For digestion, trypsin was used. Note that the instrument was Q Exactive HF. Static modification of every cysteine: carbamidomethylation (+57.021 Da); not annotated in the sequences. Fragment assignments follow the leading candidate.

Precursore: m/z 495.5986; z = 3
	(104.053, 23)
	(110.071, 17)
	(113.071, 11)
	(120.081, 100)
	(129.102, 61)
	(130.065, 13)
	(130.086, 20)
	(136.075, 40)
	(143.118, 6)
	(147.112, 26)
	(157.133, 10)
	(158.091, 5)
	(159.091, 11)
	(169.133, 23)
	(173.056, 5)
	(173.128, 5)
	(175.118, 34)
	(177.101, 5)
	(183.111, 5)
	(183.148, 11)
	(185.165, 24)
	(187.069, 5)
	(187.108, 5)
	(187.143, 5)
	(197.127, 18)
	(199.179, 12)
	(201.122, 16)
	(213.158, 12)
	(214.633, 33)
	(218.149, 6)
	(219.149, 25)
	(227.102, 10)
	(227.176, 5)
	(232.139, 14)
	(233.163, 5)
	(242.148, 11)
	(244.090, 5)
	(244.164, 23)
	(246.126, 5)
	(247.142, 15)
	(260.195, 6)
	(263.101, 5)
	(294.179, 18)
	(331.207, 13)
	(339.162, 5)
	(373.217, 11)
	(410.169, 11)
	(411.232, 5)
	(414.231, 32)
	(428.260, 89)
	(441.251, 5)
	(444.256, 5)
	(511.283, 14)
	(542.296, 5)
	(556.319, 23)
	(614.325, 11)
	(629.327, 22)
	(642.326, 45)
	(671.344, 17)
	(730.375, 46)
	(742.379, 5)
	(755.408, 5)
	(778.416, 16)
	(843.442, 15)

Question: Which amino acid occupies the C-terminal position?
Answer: K, lysine.

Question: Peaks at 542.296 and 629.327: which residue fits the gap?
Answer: Peak-to-peak difference 87.031; matches serine (S), residue mass 87.032.

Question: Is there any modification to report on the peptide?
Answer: None.

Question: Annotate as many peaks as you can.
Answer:
imm F: 120.08
y1-H2O: 129.10
y6: 730.38
b6: 642.33
b4: 414.23
y1: 147.11
imm M: 104.05
y5: 629.33
y1-NH3: 130.09
y2: 294.18
b5-H2O²⁺: 247.14
b5: 511.28
b7: 755.41
y3: 441.25
y4: 542.30

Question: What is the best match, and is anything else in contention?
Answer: KGDLPMITSTFFK
Reliability: 0.99
Alternative assignments: -

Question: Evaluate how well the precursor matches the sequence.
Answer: Since the calculated m/z is 495.5988, the error works out to -0.3 ppm.